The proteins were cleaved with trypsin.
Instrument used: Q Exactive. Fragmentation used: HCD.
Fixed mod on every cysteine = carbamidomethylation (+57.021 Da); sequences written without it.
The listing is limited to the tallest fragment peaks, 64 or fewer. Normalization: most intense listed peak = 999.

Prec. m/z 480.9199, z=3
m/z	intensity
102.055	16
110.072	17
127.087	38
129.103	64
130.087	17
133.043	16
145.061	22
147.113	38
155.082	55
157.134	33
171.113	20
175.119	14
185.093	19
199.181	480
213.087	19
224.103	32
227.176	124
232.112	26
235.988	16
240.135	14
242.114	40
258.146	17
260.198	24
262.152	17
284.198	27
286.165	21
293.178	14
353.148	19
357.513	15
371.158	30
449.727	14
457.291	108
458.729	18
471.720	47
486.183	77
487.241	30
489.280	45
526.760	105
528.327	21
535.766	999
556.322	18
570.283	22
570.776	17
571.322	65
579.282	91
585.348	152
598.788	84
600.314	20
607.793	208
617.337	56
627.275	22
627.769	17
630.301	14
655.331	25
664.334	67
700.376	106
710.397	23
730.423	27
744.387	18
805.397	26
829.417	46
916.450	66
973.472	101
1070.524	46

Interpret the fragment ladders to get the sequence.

The precursor sits at m/z 480.9199 with charge 3+, so the neutral mass is 1439.738 Da.

For the y series, read from the C-terminus and start from water plus a proton (19.018):
y1 147.113: +128.095 = K
y? 457.291: +310.178 = a stretch that the mass alone does not identify
y? 528.327: +71.036 = A
y? 585.348: +57.021 = G
y? 700.376: +115.028 = D
y? 829.417: +129.041 = E
y? 916.450: +87.033 = S
y? 973.472: +57.022 = G
y? 1070.524: +97.052 = P
The whole peptide (MH+) lies 370.22 above the last y ion, matching a stretch that the mass alone does not identify

From a start of one proton (1.007), the b ions read from the N-terminal end:
b2 227.176: +226.169 = maybe L/I + L/I
b3 284.198: +57.022 = G

The complement of y 1070.524 lies 87.03 from b 284.198: S

Sequence with mass gaps: {226.169}GSPGSEDGA{310.178}K.

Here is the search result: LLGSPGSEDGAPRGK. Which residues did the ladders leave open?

226.169 Da is LL, whose residues add up to 226.168.
310.178 Da is PRG, whose residues add up to 310.175.
Peptide mass: 1439.737 Da (calculated).

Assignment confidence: confident, 99%
Labelled peaks: 535.766 [y11++], 199.181 [a2+], 607.793 [y13++], 585.348 [y6+], 227.176 [b2+], 457.291 [y4+], 700.376 [y7+], 526.760 [y11-H2O++], 973.472 [y10+], 579.282 [y12++], 598.788 [y13-H2O++], 486.183 [PGSED internal], 664.334 [y14++], 916.450 [y9+], 129.103 [y1-H2O+], 155.082 [PG internal], 829.417 [y8+], 1070.524 [y11+], 242.114 [GSP internal], 127.087 [PG-CO internal], 147.113 [y1+], 224.103 [GSP-H2O internal], 487.241 [y10++], 371.158 [PGSE internal], 284.198 [b3+], 655.331 [y14-H2O++], 145.061 [GS internal], 528.327 [y5+], 171.113 [LG internal], 185.093 [SP internal], 458.729 [y9++], 258.146 [LGS internal], 130.087 [y1-NH3+], 102.055 [imm. E], 240.135 [LGS-H2O internal], 293.178 [y6++], 449.727 [y9-H2O++]